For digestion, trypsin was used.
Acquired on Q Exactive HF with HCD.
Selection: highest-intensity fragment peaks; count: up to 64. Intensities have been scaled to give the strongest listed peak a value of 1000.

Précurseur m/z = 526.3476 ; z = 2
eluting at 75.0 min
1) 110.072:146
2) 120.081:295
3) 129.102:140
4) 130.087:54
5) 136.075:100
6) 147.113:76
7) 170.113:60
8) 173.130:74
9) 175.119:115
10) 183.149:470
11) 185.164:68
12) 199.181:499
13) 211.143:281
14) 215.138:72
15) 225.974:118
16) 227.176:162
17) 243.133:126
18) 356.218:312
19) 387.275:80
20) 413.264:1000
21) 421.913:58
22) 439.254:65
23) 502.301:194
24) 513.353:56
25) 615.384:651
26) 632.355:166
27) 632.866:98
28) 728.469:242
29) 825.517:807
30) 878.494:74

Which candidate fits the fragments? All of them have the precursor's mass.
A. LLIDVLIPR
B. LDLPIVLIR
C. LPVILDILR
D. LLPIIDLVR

LLPIIDLVR (D). Count the b and y ions that match: 4 for A, 2 for B, 2 for C and 8 for D.

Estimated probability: 99%
Annotation:
y1 175.119
y3 387.275
y4 502.301
y5 615.384
y6 728.469
y7 825.517
y7 2+ 413.264
b2 227.176
a2 199.181
internal-LP-CO 183.149
internal-LP 211.143
internal-PIID 439.254